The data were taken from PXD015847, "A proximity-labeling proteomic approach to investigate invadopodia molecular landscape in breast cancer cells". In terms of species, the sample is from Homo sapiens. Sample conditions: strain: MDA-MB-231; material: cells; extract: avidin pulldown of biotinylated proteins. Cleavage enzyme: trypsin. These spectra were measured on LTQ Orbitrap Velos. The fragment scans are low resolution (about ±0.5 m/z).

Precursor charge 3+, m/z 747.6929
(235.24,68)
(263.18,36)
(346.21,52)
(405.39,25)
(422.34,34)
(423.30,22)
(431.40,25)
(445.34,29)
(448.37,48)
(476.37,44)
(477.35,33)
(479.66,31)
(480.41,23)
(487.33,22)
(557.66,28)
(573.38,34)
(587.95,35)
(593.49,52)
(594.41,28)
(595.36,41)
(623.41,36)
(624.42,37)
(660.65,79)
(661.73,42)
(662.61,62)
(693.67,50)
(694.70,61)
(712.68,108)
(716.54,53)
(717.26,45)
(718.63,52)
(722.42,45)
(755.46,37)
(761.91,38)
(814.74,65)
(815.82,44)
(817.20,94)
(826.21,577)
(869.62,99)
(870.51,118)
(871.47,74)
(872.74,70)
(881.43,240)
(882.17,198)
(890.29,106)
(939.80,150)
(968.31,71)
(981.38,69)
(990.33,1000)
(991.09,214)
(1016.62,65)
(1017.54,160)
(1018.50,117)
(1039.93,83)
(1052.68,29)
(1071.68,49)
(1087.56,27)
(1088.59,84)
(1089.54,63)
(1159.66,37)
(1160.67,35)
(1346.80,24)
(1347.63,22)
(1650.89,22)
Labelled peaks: 235.24 (a2), 263.18 (b2), 346.21 (b3-H2O), 445.34 (b4-H2O), 480.41 (y4), 573.38 (b5-H2O), 722.42 (y6), 817.20 (y14-H2O++ or y14-NH3++), 826.21 (y14++), 890.29 (y15++), 939.80 (y16++), 990.33 (y17++), 1039.93 (y18++), 1650.89 (y14)
Likeliest peptide: YVTVQPYTSQSKDEIGFEK with a sodium ion in place of a proton (+21.982 Da); the site is not settled
Match probability: 90%
Protein: SH3 and PX domain-containing protein 2A (SH3PXD2A, Q5TCZ1)
Residues: 271-289